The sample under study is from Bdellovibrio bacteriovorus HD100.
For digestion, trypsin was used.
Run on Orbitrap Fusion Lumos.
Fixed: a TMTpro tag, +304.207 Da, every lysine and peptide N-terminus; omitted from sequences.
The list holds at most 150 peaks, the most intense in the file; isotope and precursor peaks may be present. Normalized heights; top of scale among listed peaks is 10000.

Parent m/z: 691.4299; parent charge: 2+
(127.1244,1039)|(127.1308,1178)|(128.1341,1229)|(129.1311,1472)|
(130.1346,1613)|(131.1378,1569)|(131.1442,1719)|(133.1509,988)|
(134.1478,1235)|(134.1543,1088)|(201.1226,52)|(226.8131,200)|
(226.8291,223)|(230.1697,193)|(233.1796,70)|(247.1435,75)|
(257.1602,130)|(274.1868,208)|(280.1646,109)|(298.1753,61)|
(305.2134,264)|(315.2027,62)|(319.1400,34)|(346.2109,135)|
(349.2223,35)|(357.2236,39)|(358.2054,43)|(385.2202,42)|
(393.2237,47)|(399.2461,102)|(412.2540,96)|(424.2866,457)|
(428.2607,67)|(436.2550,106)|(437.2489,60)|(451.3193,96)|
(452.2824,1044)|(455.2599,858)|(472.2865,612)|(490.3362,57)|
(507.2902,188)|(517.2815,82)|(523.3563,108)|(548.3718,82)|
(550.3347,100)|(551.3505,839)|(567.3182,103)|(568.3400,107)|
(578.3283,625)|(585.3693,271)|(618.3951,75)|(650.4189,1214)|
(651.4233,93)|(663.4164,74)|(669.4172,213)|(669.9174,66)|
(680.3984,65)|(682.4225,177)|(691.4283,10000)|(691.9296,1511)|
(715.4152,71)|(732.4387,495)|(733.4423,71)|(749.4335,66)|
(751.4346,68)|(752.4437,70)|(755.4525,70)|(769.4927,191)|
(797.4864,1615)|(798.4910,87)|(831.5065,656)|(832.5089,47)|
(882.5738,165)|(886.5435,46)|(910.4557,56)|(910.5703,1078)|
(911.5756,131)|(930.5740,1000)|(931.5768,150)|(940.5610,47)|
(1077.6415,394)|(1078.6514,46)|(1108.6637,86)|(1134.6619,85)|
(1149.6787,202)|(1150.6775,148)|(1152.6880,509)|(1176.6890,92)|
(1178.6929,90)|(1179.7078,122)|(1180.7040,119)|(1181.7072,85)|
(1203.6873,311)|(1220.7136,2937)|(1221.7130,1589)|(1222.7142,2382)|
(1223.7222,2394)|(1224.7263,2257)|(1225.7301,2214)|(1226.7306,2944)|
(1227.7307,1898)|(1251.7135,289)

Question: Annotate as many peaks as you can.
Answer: 274.1868: y2 +VR; 472.2865: y4 +PT; 585.3693: y5 +L; 732.4387: y6 +F; 831.5065: y7 +V; 930.5740: y8 +V; 452.2824: b1 +F; 551.3505: b2 +V; 650.4189: b3 +V; 797.4864: b4 +F; 910.5703: b5 +L; 1108.6637: b7 +PT; 257.1602: y2-NH3; 357.2236: y3-H2O; 358.2054: y3-NH3; 455.2599: y4-NH3; 568.3400: y5-NH3; 715.4152: y6-NH3; 424.2866: a1; 523.3563: a2; 769.4927: a4; 882.5738: a5; 682.4225: parent-H2O(2+); 691.4283: parent(2+); 280.1646: internal PTV-H2O; 298.1753: internal PTV; 346.2109: internal VVF; 305.2134: intact tag; 127.1244: reporter; 127.1308: reporter; 128.1341: reporter; 129.1311: reporter; 130.1346: reporter; 131.1378: reporter; 131.1442: reporter; 133.1509: reporter; 134.1478: reporter; 134.1543: reporter; 651.4233: b3+i; 691.9296: parent(2+)+i; 733.4423: y6+i; 798.4910: b4+i; 832.5089: y7+i; 911.5756: b5+i; 931.5768: y8+i

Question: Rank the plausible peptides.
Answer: FVVFLPTVR (prob. 99%)

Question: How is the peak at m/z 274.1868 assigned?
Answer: m/z: 274.1868 | Ion: y2 | Description: the last 2 residues (VR), charge 1+

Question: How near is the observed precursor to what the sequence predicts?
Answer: Using the theoretical m/z of 691.4300, one obtains an error of -0.1 ppm.